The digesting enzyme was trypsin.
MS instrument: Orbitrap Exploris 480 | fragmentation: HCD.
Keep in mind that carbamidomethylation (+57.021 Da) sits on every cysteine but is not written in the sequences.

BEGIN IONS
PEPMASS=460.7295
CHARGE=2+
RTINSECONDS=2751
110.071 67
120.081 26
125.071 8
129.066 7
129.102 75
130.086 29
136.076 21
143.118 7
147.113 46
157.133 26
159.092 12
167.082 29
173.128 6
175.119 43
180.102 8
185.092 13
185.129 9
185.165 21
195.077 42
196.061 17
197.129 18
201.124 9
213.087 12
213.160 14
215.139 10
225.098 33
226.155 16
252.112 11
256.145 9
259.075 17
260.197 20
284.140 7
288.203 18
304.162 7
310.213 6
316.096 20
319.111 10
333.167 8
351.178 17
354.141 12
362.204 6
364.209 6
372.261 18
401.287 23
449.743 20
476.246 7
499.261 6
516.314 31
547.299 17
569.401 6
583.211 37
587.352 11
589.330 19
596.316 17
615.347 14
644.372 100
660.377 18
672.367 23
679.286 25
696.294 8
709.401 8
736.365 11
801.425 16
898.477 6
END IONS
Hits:
  EM[+15.9949]GADILR | firm
Formula: C37H65N11O14S; Theoretical neutral mass: 919.4433 Da; Intensity explained: 22%; Backbone bonds with an ion: 6 of 7; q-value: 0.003; Order taken from the database: E1-M2
Fragment matches:
  175.119 y1
  213.087 b2-CH4SO
  259.075 b2-H2O
  288.203 y2
  316.096 b3-H2O
  401.287 y3
  516.314 y4
  587.352 y5
  644.372 y6